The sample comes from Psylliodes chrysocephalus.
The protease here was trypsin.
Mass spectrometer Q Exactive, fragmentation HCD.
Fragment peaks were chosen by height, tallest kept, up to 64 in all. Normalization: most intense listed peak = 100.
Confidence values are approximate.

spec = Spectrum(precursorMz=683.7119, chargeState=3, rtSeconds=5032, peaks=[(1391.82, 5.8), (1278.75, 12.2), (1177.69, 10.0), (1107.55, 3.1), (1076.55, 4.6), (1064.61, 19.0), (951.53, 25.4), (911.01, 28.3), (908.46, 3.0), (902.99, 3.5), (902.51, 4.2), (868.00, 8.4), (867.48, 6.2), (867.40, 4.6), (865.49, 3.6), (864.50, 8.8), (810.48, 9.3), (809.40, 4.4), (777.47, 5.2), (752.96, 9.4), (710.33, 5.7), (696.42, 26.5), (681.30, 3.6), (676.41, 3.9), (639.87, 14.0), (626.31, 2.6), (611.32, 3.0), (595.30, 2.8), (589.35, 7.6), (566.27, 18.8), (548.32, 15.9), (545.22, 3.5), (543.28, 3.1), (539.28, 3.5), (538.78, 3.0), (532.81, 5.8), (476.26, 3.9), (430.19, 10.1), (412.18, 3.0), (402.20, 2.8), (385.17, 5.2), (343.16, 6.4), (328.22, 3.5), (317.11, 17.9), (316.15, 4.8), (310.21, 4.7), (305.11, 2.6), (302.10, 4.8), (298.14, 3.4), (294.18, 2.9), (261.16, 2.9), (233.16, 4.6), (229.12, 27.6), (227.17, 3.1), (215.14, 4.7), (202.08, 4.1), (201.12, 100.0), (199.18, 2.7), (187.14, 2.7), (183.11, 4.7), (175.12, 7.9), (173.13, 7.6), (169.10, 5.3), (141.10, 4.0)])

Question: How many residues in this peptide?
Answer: Number of residues: 18.

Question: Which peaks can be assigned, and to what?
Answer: 175.12 y1 +R | 548.32 y4 +PYI | 676.41 y5 +K | 777.47 y6 +T | 864.50 y7 +S | 951.53 y8 +S | 476.26 y8++ | 1064.61 y9 +L | 532.81 y9++ | 1177.69 y10 +L | 589.35 y10++ | 1278.75 y11 +T | 639.87 y11++ | 1391.82 y12 +L | 696.42 y12++ | 752.96 y13++ +I | 810.48 y14++ +D | 867.48 y15++ +N | 911.01 y16++ +S | 229.12 b2 +DL | 316.15 b3 +S | 430.19 b4 +N | 545.22 b5 +D | 298.14 b3-H2O | 412.18 b4-H2O | 201.12 a2 | 402.20 a4 | 187.14 internal-LT-CO | 199.18 internal-IL-CO | 202.08 internal-SN | 215.14 internal-LT | 227.17 internal-IL | 310.21 internal-ILT-H2O | 317.11 internal-SND | 328.22 internal-ILT | 343.16 internal-NDI

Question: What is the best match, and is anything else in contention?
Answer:
- DLSNDILTLLSSTKPYIR (confidence 99%)